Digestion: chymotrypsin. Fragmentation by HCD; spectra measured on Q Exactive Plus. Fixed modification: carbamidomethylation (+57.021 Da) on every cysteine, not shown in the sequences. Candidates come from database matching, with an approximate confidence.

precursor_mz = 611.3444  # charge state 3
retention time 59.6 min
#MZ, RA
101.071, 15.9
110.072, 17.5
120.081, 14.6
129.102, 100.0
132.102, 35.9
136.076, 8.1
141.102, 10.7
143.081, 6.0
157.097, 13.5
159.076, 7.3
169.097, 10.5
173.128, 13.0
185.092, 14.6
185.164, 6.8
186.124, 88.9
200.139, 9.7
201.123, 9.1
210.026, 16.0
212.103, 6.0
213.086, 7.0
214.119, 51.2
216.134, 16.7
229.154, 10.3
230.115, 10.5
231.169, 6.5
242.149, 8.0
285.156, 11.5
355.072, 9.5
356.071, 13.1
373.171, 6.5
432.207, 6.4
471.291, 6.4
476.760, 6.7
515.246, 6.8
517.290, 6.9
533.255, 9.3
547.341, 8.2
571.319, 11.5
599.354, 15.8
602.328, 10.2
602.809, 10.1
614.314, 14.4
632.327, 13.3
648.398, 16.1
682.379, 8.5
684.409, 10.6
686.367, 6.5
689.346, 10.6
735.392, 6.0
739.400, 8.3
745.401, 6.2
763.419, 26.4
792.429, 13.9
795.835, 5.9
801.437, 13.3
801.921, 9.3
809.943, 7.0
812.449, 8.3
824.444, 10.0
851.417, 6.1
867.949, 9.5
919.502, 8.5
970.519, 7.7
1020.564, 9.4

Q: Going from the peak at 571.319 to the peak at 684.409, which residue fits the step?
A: The peaks are 113.090 apart, matching leucine or isoleucine (L/I) with residue mass 113.084.

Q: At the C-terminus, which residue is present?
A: That is leucine or isoleucine (L/I).

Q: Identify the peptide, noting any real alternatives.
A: NVAKGTIQTGVDTSKTVL
Confidence in the match: 0.99

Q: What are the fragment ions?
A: 186.124 [a2]; 214.119 [b2]; 132.102 [y1]; 763.419 [y7]; 648.398 [y6]; 101.071 [imm Q]; 792.429 [b16-H2O++]; 801.437 [b16++]; 571.319 [b6]; 285.156 [b3]; 684.409 [b7]; 1020.564 [y10]; 919.502 [y9]; 812.449 [b8]; 547.341 [y5]; 970.519 [b10]; 809.943 [y16++]; 476.760 [b10-H2O++]; 231.169 [y2]; 373.171 [int(TGVD)]; 432.207 [int(DTSK)]; 745.401 [y7-H2O]